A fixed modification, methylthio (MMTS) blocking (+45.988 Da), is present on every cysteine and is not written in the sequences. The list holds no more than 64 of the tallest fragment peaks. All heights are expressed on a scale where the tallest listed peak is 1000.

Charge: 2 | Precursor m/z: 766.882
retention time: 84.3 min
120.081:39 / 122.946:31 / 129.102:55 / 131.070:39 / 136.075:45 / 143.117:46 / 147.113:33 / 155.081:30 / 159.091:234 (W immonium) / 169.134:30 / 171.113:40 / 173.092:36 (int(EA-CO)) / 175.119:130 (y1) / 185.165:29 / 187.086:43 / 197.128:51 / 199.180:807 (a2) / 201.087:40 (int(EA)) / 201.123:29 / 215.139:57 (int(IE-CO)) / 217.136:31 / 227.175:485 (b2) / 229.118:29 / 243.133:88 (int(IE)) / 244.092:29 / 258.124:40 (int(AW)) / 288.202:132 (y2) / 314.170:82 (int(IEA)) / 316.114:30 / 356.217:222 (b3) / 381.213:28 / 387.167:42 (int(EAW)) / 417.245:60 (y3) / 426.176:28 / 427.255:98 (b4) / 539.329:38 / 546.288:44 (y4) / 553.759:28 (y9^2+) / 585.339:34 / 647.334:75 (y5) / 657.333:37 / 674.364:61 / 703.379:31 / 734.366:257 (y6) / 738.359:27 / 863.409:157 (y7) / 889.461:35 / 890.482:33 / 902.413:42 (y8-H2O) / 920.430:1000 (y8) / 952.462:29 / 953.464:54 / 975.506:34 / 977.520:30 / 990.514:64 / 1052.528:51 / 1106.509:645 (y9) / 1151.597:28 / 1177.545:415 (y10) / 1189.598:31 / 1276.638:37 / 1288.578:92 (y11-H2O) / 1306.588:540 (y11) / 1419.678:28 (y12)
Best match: LIEAWGESTEELR, probability 99%
Molecular formula: C67H105N17O24 | Calculated monoisotopic mass: 1531.7518 Da | Order not shown by the fragments: none

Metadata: Taxonomy: Marchantia polymorpha. Cleaved with trypsin. Spectra were acquired by HCD fragmentation; the instrument was Orbitrap Exploris 480.